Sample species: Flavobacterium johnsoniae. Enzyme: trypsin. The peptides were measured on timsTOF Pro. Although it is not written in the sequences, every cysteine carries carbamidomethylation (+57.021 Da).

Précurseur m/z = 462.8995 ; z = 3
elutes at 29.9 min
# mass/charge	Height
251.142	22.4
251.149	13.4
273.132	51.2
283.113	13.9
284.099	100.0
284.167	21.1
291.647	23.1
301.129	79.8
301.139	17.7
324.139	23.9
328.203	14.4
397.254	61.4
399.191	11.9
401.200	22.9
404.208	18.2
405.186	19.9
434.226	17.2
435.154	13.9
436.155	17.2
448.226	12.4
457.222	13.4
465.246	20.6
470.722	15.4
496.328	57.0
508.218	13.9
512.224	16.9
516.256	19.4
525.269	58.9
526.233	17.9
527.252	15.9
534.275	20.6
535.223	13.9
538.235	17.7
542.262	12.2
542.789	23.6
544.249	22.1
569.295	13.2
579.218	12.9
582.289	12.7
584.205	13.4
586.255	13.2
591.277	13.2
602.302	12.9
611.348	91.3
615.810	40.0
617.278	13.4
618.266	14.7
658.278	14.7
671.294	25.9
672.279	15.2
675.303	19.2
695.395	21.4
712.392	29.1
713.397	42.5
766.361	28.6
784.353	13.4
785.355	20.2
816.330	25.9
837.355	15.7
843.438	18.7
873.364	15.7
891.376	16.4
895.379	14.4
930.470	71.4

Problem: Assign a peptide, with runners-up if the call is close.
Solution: GVYHSMTDVIHK - very strong, 99%

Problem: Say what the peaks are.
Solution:
284.167: y2
397.254: y3
435.154: int. SMTD
457.222: b4
465.246: int. DVIH
496.328: y4
516.256: a5
525.269: y9-H2O 2+
526.233: b5-H2O
534.275: y9 2+
544.249: b5
611.348: y5
615.810: y10 2+
675.303: b6
712.392: y6
843.438: y7
873.364: b8-H2O
891.376: b8
930.470: y8

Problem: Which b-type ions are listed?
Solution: b4, b5, b6 and b8.

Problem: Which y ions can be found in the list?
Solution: y2, y3, y4, y5, y6, y7, y8, y9 and y10.